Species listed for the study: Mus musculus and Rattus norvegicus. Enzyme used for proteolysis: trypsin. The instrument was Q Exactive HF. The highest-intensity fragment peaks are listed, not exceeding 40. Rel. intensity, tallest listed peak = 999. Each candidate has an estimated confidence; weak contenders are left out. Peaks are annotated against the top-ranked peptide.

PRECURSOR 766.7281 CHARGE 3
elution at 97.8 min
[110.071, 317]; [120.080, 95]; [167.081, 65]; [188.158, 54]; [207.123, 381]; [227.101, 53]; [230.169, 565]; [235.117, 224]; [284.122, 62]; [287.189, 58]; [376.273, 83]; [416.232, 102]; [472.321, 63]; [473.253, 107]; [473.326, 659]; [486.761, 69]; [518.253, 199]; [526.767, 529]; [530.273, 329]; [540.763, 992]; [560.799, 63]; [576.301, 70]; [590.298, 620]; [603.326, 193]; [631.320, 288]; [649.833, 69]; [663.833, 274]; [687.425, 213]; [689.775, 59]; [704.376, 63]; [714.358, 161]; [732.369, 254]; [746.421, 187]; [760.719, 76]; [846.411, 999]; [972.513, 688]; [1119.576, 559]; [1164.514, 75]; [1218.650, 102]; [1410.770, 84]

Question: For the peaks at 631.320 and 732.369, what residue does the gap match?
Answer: A residue mass of 101.048, that of threonine (T), matches the observed gap of 101.049.

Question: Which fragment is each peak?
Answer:
m/z 110.071: immonium H
m/z 120.080: immonium F
m/z 207.123: int(PH-CO)
m/z 227.101: int(PE)
m/z 230.169: cleaved tag
m/z 235.117: int(PH)
m/z 284.122: int(PEG)
m/z 287.189: b1
m/z 376.273: y1
m/z 416.232: b2
m/z 473.253: b3
m/z 473.326: y2
m/z 486.761: y7 2+
m/z 530.273: b4
m/z 540.763: b9 2+
m/z 590.298: b10 2+
m/z 603.326: a5
m/z 631.320: b5
m/z 663.833: b11 2+
m/z 704.376: a6
m/z 714.358: b6-H2O
m/z 732.369: b6
m/z 746.421: y5
m/z 760.719: precursor-H2O 3+
m/z 846.411: b7
m/z 972.513: y7
m/z 1119.576: y8
m/z 1218.650: y9

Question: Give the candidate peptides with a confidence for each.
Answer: (+229.16)-GEGGTTNPHVFPEGSEPK(+229.16)
ID confidence: 99%

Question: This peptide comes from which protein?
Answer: Ubiquitin thioesterase OTUB1 (Otub1, Q7TQI3, Mus musculus), residues 239 to 256; the same sequence is also encoded elsewhere (other genes: 2).

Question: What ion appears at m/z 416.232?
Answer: m/z 416.232 represents b2, namely the first 2 residues (GE), charge 1+.